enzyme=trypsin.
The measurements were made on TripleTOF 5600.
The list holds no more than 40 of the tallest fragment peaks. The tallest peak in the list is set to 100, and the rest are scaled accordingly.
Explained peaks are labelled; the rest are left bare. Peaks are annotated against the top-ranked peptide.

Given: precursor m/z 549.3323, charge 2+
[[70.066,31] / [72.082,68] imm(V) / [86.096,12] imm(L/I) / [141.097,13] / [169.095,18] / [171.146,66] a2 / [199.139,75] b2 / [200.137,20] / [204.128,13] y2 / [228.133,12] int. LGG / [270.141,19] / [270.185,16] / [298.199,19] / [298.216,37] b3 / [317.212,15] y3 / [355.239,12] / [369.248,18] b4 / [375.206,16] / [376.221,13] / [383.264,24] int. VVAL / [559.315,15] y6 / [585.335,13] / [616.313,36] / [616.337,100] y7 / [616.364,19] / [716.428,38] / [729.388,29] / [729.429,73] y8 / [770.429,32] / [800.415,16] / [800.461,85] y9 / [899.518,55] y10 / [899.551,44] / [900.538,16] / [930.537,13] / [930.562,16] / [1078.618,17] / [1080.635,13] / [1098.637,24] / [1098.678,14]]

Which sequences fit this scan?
{"VVVALGGNALGK": "99%"}

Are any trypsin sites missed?
Zero.

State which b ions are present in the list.
b2, b3 and b4.

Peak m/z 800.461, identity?
m/z 800.461 is due to y9, that is, the last 9 residues (ALGGNALGK), charge 1+.

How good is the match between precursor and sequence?
theoretical_mz=549.3375; error=-9.5 ppm.